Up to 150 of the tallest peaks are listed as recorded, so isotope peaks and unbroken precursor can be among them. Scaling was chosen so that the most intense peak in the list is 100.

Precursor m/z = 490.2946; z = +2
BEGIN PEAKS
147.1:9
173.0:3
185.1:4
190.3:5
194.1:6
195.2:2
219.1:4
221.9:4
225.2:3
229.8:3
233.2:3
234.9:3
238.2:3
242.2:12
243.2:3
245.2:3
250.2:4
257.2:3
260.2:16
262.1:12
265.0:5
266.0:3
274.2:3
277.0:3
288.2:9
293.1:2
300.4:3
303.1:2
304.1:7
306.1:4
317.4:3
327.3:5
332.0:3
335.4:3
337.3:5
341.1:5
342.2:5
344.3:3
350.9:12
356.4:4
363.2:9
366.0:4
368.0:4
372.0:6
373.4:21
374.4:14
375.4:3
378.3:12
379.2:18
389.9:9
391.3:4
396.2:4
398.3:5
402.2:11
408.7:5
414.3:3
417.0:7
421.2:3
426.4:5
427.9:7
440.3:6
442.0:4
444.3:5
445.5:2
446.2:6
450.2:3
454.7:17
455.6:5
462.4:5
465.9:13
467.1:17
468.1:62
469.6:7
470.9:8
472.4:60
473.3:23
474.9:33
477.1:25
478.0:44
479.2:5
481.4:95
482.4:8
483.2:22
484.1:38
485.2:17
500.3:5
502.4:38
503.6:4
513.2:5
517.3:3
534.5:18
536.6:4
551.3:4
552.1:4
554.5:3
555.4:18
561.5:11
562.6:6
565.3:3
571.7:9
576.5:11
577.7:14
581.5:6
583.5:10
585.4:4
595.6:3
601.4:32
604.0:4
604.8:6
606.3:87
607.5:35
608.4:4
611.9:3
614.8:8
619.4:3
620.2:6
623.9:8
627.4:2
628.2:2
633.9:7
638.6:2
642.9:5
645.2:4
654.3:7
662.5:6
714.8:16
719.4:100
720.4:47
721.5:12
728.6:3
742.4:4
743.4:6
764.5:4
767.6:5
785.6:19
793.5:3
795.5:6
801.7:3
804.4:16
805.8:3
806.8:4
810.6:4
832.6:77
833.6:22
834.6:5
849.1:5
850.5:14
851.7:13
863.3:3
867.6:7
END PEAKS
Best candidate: FK[+15.9949]DTVILK - fairly confident, 90%
PTMs: oxidation on K2
Molecular formula: C46H78N10O13
Calculated monoisotopic mass: 978.5750 Da
Explained intensity: 20%
Protein match: Titin (TTN, Q8WZ42)
Order not fixed by the main ion series: K2-T4
Matched peaks: 147.1 y1, 242.2 y2-18, 260.2 y2, 274.2 b2-18, 373.4 y3, 379.2 a3, 472.4 y4, 473.3 y4 13C, 481.4 precursor-18^2, 832.6 y7

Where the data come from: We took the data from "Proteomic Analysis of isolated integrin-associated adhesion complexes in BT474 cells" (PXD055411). The analysed material came from Homo sapiens. Sample details: strain: BT474; material: isolated integrin-associated adhesion complexes. Mass spectrometer used: LTQ FT. Expect fragment mass errors of up to 0.5 m/z.